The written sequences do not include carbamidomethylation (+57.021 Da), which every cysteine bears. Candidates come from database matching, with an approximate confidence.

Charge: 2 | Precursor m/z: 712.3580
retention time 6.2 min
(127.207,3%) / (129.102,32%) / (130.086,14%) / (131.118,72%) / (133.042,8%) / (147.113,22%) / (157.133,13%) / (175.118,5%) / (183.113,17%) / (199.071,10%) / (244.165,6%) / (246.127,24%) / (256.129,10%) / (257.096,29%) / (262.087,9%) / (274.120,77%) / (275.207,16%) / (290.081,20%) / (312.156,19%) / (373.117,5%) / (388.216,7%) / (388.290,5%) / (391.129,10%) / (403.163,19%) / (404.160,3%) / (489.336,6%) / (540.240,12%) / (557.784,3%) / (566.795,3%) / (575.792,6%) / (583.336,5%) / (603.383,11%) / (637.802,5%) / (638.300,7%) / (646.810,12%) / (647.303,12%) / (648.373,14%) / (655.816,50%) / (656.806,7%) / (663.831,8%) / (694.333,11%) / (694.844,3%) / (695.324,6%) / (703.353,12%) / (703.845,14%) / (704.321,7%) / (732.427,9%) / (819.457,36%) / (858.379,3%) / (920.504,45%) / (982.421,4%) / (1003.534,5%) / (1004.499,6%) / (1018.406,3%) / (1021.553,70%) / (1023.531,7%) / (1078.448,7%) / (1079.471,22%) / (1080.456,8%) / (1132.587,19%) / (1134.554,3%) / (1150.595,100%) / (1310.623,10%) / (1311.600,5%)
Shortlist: {"LCETTSENTLKK": 0.99}
Modifications: only the fixed ones
Elemental formula: C58H102N16O23S
Theoretical neutral mass: 1422.7024 Da
Precursor error: -0.7 ppm
Bonds covered: 11 of 11
Precursor neutral mass: 1422.701 Da
Order not fixed by the main ion series: none
Marked peaks:
(127.207,3%) "?" / (129.102,32%) "y1-H2O" / (130.086,14%) "y1-NH3" / (131.118,72%) "?" / (133.042,8%) "C(cam) immonium" / (147.113,22%) "y1" / (157.133,13%) "?" / (175.118,5%) "?" / (183.113,17%) "?" / (199.071,10%) "?" / (244.165,6%) "?" / (246.127,24%) "a2" / (256.129,10%) "?" / (257.096,29%) "?" / (262.087,9%) "int. CE-CO" / (274.120,77%) "b2" / (275.207,16%) "y2" / (290.081,20%) "int. CE" / (312.156,19%) "?" / (373.117,5%) "int. CET-H2O" / (388.216,7%) "?" / (388.290,5%) "y3" / (391.129,10%) "int. CET" / (403.163,19%) "b3" / (404.160,3%) "?" / (489.336,6%) "y4" / (540.240,12%) "?" / (557.784,3%) "?" / (566.795,3%) "y10-H2O^2+" / (575.792,6%) "?" / (583.336,5%) "?" / (603.383,11%) "y5" / (637.802,5%) "?" / (638.300,7%) "?" / (646.810,12%) "y11-H2O^2+" / (647.303,12%) "y11-NH3^2+" / (648.373,14%) "?" / (655.816,50%) "y11^2+" / (656.806,7%) "?" / (663.831,8%) "?" / (694.333,11%) "?" / (694.844,3%) "?" / (695.324,6%) "?" / (703.353,12%) "p-H2O^2+" / (703.845,14%) "p-NH3^2+" / (704.321,7%) "?" / (732.427,9%) "y6" / (819.457,36%) "y7" / (858.379,3%) "?" / (920.504,45%) "y8" / (982.421,4%) "?" / (1003.534,5%) "y9-H2O" / (1004.499,6%) "?" / (1018.406,3%) "b9-H2O" / (1021.553,70%) "y9" / (1023.531,7%) "?" / (1078.448,7%) "?" / (1079.471,22%) "?" / (1080.456,8%) "?" / (1132.587,19%) "y10-H2O" / (1134.554,3%) "?" / (1150.595,100%) "y10" / (1310.623,10%) "y11" / (1311.600,5%) "?"

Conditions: The digesting enzyme was trypsin. Ions fragmented via HCD.